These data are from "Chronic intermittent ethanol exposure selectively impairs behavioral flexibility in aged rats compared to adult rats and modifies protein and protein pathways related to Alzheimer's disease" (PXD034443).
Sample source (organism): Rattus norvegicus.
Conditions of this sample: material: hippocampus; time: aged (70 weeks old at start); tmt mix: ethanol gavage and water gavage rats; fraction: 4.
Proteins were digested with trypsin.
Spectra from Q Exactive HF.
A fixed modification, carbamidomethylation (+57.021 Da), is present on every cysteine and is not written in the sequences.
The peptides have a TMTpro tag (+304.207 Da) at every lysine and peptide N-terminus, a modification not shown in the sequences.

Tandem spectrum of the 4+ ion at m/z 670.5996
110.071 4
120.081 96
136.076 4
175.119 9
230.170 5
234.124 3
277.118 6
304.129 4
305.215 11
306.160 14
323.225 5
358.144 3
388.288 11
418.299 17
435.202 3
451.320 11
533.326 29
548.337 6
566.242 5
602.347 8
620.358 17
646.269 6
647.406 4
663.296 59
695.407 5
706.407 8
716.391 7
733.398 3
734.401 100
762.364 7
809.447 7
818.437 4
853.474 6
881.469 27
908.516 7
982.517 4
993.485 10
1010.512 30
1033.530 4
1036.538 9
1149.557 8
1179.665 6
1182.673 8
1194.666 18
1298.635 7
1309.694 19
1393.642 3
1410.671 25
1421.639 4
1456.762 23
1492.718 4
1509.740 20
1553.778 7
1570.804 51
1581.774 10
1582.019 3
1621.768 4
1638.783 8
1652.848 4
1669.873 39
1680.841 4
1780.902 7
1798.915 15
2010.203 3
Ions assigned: y1 +R = 175.119; y2 +M = 306.160; y3 +E = 435.202; y4 +M = 566.242; y5 +P = 663.296; y6 +V = 762.364; y7 +K = 1194.666; y8 +D = 1309.694; y9 +F = 1456.762; y10 +N = 1570.804; y11 +V = 1669.873; y12 +E = 1798.915; b1 +L = 418.299; b2 +D = 533.326; b3 +S = 620.358; b4 +N = 734.401; b5 +F = 881.469; b6 +E = 1010.512; y5-NH3 = 646.269; y10-NH3 = 1553.778; y11-NH3 = 1652.848; y12-H2O = 1780.902; b3-H2O = 602.347; b4-H2O = 716.391; b6-NH3 = 993.485; a4 = 706.407; a5 = 853.474; a6 = 982.517; int(FE) = 277.118; int(PME) = 358.144; int(DK) = 548.337; int(DKV) = 647.406; int(FDK) = 695.407; int(NFDK) = 809.447; imm F = 120.081; tag ion = 305.215
Ranked matches: {"LDSNFEVNFDKVPMEMR": "99%"}
PTMs: only the fixed ones; Molecular formula: C106[13C]14H189N25[15N]4O35S2; Theoretical neutral mass: 2678.3693 Da; Bonds covered: 16 of 16; Protein match: Vacuolar protein sorting 13 homolog C (Vps13c, A0A8I5ZMR7); Species: Rattus norvegicus; Precursor neutral mass: 2678.369 Da; Order taken from the database: none